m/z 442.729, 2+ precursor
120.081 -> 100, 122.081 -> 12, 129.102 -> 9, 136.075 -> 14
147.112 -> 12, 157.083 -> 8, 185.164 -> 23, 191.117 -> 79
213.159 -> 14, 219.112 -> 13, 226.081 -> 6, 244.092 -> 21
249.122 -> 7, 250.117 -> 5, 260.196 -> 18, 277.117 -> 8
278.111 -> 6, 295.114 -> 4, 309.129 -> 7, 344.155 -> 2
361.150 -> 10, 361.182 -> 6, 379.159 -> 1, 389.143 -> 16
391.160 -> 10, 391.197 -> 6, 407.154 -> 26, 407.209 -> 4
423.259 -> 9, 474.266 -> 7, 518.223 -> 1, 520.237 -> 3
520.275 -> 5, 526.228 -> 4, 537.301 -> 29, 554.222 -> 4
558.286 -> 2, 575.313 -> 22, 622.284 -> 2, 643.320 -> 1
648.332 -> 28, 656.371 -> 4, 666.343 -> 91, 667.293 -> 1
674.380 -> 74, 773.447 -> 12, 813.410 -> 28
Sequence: AFENYLK 0.99
Molecular formula: C42H61N9O12
Intensity explained: 72%
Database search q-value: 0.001
Source protein: PCI domain-containing protein (SS50377_13534, V6LPB3)
Location: 186-192
Neutral mass: 883.443 Da
Assigned peaks: imm. F (120.081), y1-H2O (129.102), imm. Y (136.075), y1 (147.112), a2 (191.117), b2 (219.112), int. EN-H2O (226.081), int. EN (244.092), int. FE-CO (249.122), int. NY-CO (250.117), y2 (260.196), int. FE (277.117), int. NY (278.111), int. ENY-H2O (389.143), int. FEN (391.160), int. NYL (391.197), int. ENY (407.154), y6++ (407.209), y3 (423.259), int. ENYL (520.237), y4-NH3 (520.275), y4 (537.301), int. FENY (554.222), y5-H2O (648.332), y5 (666.343), y6 (813.410)

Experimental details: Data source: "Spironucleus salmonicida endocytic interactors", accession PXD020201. The material is from Spironucleus salmonicida. Conditions of this sample: extract: native anti-HA co-immunoprecipitation eluate. Digested with trypsin. Instrument: Orbitrap Fusion Lumos.